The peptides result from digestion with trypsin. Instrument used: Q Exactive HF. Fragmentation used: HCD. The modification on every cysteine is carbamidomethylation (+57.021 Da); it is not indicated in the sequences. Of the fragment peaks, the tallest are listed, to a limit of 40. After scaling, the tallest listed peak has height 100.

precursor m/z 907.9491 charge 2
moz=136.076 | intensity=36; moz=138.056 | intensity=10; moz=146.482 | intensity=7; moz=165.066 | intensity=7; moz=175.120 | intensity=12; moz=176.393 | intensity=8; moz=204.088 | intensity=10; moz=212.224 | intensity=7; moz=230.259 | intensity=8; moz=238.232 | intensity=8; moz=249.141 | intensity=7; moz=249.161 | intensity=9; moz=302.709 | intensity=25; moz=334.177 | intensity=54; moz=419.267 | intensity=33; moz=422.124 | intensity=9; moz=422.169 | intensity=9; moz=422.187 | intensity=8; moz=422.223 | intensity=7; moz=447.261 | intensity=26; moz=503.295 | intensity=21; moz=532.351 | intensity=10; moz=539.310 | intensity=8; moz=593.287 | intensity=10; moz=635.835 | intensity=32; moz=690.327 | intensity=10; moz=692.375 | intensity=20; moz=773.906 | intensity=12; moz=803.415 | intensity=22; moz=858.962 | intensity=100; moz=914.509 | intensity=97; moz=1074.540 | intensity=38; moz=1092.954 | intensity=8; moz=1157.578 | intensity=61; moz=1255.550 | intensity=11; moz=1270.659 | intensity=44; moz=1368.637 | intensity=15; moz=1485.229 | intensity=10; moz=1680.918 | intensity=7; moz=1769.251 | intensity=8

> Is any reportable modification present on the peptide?
Yes, modified as follows: phosphorylation on T6.

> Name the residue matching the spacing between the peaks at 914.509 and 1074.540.
The distance between the peaks is 160.031, which fits the residue mass of cysteine (C) with carbamidomethylation, 160.031.

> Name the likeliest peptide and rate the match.
LGYILT[+79.9663]CPSNLGTGLR
Match probability: 99%

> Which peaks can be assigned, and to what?
  858.962 parent-H3PO4(2+)
  914.509 y9
  1157.578 y11-H3PO4
  334.177 b3
  1270.659 y12-H3PO4
  1074.540 y10
  136.076 imm. Y
  419.267 a4
  635.835 y12-H3PO4(2+)
  447.261 b4
  803.415 b7-H3PO4
  503.295 y5
  692.375 y13-H3PO4(2+)
  1368.637 y12
  175.120 y1
  773.906 y14-H3PO4(2+)
  1255.550 y11

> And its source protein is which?
Creatine kinase S-type, mitochondrial (CKMT2, P17540), residues 311 to 326 (not unique: other genes encoding it, 2).

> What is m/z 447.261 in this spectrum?
mz=447.261; ion=b4; description=the first 4 residues (LGYI), charge 1+